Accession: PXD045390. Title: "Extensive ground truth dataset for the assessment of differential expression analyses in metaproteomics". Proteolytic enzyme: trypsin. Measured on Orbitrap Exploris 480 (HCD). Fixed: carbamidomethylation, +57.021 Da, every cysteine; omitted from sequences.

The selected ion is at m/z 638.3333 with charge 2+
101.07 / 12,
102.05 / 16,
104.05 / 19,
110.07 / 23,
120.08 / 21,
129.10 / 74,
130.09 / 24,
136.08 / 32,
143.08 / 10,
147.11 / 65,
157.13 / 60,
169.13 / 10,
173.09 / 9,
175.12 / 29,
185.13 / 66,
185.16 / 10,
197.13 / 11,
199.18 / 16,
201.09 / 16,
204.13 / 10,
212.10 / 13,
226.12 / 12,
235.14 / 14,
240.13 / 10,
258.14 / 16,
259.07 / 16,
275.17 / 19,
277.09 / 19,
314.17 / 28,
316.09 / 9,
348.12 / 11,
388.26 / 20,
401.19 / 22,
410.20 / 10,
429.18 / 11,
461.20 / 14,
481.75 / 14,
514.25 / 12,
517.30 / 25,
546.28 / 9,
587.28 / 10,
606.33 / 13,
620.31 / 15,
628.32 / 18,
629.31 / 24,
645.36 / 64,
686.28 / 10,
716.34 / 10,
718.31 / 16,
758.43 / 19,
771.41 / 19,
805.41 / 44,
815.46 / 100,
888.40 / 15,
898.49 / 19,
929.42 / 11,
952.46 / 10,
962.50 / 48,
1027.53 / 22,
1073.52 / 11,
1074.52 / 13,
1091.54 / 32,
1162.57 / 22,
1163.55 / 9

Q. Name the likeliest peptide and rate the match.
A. LAEM[+15.9949]GIQELQK - firm

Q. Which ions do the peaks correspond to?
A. 815.46 (y7) | 129.10 (y1-H2O) | 185.13 (b2) | 147.11 (y1) | 645.36 (y5) | 157.13 (a2) | 962.50 (y8) | 1091.54 (y9) | 314.17 (b3) | 517.30 (y4) | 130.09 (y1-NH3) | 1162.57 (y10) | 388.26 (y3) | 898.49 (y8-CH4SO) | 275.17 (y2) | 277.09 (int(EM[+15.9949])) | 104.05 (imm M) | 758.43 (y6) | 628.32 (y5-NH3) | 201.09 (int(AE)) | 258.14 (y2-NH3) | 259.07 (int(EM[+15.9949]-H2O)) | 102.05 (imm E) | 888.40 (b8) | 481.75 (y8++) | 461.20 (b4) | 1074.52 (y9-NH3) | 101.07 (imm Q) | 1073.52 (y9-H2O) | 348.12 (int(AEM[+15.9949])) | 173.09 (int(AE-CO)) | 546.28 (y9++)

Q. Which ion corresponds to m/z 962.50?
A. The signal at m/z 962.50 is annotated y8: the last 8 residues (MGIQELQK), charge 1+.

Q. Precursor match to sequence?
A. We calculate m/z 638.3343, so the error is -1.6 ppm.

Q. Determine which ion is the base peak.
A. Assignment for m/z 815.46: y7, i.e. the last 7 residues (GIQELQK), charge 1+.